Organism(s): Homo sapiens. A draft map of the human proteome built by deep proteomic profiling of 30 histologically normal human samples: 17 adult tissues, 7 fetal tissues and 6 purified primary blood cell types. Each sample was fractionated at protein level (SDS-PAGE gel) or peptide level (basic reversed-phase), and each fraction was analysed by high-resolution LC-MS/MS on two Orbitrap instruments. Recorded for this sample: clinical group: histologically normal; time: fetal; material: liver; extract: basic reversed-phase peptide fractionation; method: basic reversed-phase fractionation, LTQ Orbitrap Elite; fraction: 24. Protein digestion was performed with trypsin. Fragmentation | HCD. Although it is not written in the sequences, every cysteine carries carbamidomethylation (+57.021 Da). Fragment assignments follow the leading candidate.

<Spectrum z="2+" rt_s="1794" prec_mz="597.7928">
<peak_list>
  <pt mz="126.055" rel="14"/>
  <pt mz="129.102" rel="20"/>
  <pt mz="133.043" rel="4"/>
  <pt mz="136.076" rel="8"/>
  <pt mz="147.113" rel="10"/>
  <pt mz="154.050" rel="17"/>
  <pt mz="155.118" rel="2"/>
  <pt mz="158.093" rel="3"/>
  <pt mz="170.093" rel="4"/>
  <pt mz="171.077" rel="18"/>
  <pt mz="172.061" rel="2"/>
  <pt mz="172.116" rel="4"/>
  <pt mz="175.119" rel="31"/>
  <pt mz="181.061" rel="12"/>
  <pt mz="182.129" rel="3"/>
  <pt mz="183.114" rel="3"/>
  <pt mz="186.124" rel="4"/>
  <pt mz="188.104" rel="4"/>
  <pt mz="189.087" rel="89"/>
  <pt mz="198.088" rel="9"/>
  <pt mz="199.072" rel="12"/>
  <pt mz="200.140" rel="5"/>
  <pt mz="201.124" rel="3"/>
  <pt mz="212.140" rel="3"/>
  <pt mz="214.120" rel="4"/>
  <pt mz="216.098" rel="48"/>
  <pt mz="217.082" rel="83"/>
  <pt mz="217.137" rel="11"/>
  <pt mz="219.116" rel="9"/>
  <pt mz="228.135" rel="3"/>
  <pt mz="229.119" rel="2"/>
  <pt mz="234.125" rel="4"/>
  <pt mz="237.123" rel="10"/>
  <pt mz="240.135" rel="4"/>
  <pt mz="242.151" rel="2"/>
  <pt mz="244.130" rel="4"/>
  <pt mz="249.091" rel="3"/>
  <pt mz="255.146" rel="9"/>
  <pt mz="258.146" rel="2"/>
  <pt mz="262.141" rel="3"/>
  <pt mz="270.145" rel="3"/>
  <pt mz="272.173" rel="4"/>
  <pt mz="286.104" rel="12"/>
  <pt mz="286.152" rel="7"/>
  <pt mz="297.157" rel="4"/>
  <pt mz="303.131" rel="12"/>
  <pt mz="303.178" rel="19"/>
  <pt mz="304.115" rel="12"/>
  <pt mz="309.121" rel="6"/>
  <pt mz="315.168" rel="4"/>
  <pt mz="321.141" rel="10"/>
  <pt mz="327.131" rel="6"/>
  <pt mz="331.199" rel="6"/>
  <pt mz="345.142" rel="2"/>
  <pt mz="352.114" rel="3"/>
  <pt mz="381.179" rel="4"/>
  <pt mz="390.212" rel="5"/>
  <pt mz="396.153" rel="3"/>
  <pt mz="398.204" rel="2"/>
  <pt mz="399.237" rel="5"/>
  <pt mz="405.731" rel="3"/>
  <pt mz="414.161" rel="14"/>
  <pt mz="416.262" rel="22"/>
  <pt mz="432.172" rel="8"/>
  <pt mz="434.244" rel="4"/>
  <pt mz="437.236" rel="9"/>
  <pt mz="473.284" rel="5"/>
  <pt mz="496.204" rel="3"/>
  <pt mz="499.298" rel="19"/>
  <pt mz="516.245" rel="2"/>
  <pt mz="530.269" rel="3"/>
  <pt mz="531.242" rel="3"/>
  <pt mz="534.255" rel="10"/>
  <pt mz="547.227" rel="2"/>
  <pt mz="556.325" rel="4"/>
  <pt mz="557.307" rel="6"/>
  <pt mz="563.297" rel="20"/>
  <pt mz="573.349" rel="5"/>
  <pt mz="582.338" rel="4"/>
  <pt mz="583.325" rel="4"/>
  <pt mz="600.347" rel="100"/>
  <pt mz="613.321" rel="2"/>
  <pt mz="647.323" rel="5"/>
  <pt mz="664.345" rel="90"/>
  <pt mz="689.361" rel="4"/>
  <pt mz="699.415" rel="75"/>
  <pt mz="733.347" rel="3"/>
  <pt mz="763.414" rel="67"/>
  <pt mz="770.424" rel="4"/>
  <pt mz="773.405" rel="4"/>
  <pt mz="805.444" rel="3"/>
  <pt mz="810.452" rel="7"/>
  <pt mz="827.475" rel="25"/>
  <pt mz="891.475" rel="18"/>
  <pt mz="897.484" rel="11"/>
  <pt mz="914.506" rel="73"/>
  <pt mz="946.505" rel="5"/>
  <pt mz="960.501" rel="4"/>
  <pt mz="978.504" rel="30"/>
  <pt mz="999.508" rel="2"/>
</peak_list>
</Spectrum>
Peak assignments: 175.119 = y1 | 303.178 = y2 | 416.262 = y3 | 563.297 = y4 | 664.345 = y5 | 763.414 = y6 | 891.475 = y7 | 978.504 = y8 | 217.082 = b2 | 304.115 = b3 | 432.172 = b4 | 531.242 = b5 | 158.093 = y1-NH3 | 286.152 = y2-NH3 | 399.237 = y3-NH3 | 499.298 = y4-CH4SO | 600.347 = y5-CH4SO | 647.323 = y5-NH3 | 699.415 = y6-CH4SO | 827.475 = y7-CH4SO | 437.236 = y7-H2O 2+ | 914.506 = y8-CH4SO | 960.501 = y8-H2O | 199.072 = b2-H2O | 286.104 = b3-H2O | 414.161 = b4-H2O | 189.087 = a2 | 183.114 = internal-VT-H2O | 188.104 = internal-SQ-CO | 198.088 = internal-SQ-H2O | 200.140 = internal-QV-CO | 201.124 = internal-VT | 216.098 = internal-SQ | 228.135 = internal-QV | 242.151 = internal-LQ | 249.091 = internal-TM(ox) | 297.157 = internal-SQV-H2O | 315.168 = internal-SQV | 327.131 = internal-ESQ-H2O | 345.142 = internal-ESQ
Plausible peptides:
1. SESQVTM(ox)LQR 99%
Modifications: oxidation on M7
Elemental formula: C47H83N15O19S
Monoisotopic mass: 1193.5710 Da
Precursor error: +0.0 ppm
Explained intensity: 73%
Bonds covered: 8 of 9
Precursor neutral mass: 1193.571 Da